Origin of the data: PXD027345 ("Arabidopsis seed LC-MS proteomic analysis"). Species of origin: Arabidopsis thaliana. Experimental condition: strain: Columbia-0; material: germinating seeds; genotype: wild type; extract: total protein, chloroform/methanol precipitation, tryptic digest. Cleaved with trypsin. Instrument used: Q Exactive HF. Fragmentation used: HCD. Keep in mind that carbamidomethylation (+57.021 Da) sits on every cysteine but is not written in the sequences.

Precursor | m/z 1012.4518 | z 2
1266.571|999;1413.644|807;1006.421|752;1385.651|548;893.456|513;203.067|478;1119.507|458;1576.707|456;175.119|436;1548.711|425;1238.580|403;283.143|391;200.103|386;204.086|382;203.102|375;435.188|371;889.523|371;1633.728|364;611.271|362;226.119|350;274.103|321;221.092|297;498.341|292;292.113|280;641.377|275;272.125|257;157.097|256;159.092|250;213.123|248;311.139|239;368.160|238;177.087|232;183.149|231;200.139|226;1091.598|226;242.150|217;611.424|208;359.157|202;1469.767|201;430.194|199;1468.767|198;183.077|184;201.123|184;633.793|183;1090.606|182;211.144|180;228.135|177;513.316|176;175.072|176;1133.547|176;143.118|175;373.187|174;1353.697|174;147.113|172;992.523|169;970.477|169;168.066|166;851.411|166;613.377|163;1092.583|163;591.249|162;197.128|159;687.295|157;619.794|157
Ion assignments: 177.087 -> y2, 183.077 -> b2-NH3, 200.103 -> b2, 272.125 -> int(GVD), 274.103 -> y3-H2O, 283.143 -> b3-H2O, 292.113 -> y3, 359.157 -> int(GVDS), 368.160 -> int(FYG), 430.194 -> y5-H2O, 435.188 -> int(YGVD), 611.271 -> y6, 633.793 -> b11^2, 1006.421 -> b9, 1119.507 -> b10, 1238.580 -> a11, 1266.571 -> b11, 1385.651 -> a12, 1413.644 -> b12, 1548.711 -> a13, 1576.707 -> b13, 1633.728 -> b14
First choice: AQTN[Deamidated]DRFGDLFFYGVDSA
Match confidence: 0.90
Not ruled out: n/a
Intensity explained: 47% | Neutral mass: 2022.889 Da